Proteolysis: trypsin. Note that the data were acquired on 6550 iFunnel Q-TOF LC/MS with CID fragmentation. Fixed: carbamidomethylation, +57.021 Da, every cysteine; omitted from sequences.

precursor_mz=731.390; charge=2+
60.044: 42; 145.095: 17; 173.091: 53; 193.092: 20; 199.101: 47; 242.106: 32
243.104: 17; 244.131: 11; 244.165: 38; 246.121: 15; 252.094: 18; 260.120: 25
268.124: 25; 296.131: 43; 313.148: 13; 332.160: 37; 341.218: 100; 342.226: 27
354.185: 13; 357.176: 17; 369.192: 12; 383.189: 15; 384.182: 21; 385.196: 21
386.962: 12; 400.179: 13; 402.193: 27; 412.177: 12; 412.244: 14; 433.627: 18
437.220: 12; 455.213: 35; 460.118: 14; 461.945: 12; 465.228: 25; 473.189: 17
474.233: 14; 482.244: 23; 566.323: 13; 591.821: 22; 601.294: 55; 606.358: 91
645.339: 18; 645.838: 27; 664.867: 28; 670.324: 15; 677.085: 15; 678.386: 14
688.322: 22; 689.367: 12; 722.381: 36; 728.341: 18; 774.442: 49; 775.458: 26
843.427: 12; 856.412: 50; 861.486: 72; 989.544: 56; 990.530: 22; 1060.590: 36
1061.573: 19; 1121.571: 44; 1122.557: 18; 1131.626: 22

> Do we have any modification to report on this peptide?
No, there is none to report.

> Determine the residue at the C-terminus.
Residue: lysine (K).

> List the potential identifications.
ATSAAAQSPAPPAPPK - confident

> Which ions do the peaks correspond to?
y2 +PK 244.165; y3 +P 341.218; y6 +PPA 606.358; y8 +PA 774.442; y9 +S 861.486; y10 +Q 989.544; y11 +A 1060.590; y12 +A 1131.626; y14^2 +SA 645.339; b2 +AT 173.091; b3 +S 260.120; b5 +AA 402.193; b7 +AQ 601.294; b8 +S 688.322; b10 +PA 856.412; b13 +PPA 1121.571; b4-H2O 313.148; b5-H2O 384.182; b8-H2O 670.324; a2 145.095; precursor-H2O^2 722.381; immonium S 60.044; y14^2 iso1 645.838

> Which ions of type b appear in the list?
b2, b3, b5, b7, b8, b10 and b13.

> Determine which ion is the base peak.
m/z 341.218 is assigned as y3, that is, the last 3 residues (PPK), charge 1+.